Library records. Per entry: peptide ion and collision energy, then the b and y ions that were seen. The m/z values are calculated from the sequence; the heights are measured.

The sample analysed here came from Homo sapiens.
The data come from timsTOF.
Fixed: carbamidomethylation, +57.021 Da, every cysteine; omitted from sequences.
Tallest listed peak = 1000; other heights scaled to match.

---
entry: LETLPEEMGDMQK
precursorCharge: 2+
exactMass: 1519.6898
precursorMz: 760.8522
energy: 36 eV
data:
  1064.439: 1000  # y9
  344.182: 723  # b3
  838.343: 578  # y7
  457.266: 497  # b4
  1177.523: 462  # y10
  967.386: 445  # y8
  578.260: 387  # y5
  243.134: 370  # b2
  709.301: 353  # y6
  1278.570: 272  # y11
  812.404: 266  # b7
  521.239: 208  # y4

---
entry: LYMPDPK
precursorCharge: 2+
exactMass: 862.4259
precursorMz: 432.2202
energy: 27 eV
data:
  587.286: 1000  # y5
  456.245: 980  # y4
  750.349: 960  # y6
  277.155: 640  # b2
  408.195: 460  # b3

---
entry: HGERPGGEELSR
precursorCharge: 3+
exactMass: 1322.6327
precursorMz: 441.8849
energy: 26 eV
data:
  593.794: 1000  # y11++
  565.283: 528  # y10++
  410.688: 360  # b8++
  422.712: 230  # y8++
  531.752: 184  # b10++
  375.235: 171  # y3
  504.278: 165  # y4
  747.363: 164  # y7
  575.268: 136  # b11++
  633.320: 128  # y5
  480.231: 80  # b4
  475.210: 77  # b9++
  844.416: 74  # y8
  262.151: 68  # y2
  690.342: 68  # y6

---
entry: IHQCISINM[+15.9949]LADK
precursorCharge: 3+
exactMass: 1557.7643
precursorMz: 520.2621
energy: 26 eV
data:
  707.339: 1000  # y6
  426.723: 913  # b7++
  446.261: 739  # y4
  262.140: 734  # y2
  326.665: 633  # b5++
  739.356: 500  # b6
  593.296: 486  # y5
  723.347: 463  # y12++
  454.231: 440  # y8++
  539.240: 440  # b4
  370.181: 431  # b6++
  379.209: 376  # b3
  820.423: 326  # y7
  557.263: 321  # b9++
  652.324: 298  # b5
  907.455: 284  # y8
  966.483: 252  # b8
  333.177: 216  # y3
  613.805: 216  # b10++

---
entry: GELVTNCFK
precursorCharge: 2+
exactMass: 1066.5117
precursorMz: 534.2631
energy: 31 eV
data:
  669.302: 1000  # y5
  768.371: 945  # y6
  881.455: 657  # y7
  294.181: 263  # y2
  300.155: 255  # b3
  454.212: 199  # y3
  399.224: 166  # b4
  568.255: 139  # y4
  921.413: 133  # b8

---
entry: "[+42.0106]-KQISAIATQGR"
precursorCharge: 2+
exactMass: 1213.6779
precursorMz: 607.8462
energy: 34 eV
data:
  803.437: 1000  # y8
  299.171: 637  # b2
  412.255: 498  # b3
  916.521: 472  # y9
  532.284: 300  # y5
  499.287: 233  # b4
  855.493: 165  # b8
  716.405: 135  # y7
  570.325: 121  # b5
  683.409: 114  # b6
  1040.573: 86  # b10

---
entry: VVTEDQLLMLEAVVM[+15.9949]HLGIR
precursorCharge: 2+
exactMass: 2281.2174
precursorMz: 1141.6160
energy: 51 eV
data:
  595.367: 1000  # y5
  1142.613: 856  # b10
  1253.703: 847  # y11
  345.224: 622  # y3
  841.471: 532  # y7
  672.320: 459  # b6
  742.403: 333  # y6
  1384.744: 324  # y12
  940.540: 270  # y8
  1140.619: 261  # y10
  898.488: 225  # b8
  1271.655: 225  # b11

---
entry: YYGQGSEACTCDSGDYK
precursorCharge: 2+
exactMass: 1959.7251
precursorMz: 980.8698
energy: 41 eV
data:
  310.176: 1000  # y2
  512.214: 982  # b4
  785.310: 904  # b7
  1105.392: 739  # y9
  1305.472: 705  # y11
  569.235: 635  # b5
  1634.606: 617  # y15
  945.362: 600  # y8
  1117.426: 583  # b10
  844.314: 565  # y7
  856.347: 504  # b8
  569.257: 478  # y5
  1176.430: 443  # y10
  684.284: 435  # y6
  1449.526: 417  # y13
  1479.515: 356  # b13
  1016.378: 322  # b9
  656.267: 304  # b6
  1651.563: 261  # b15
  1392.504: 252  # y12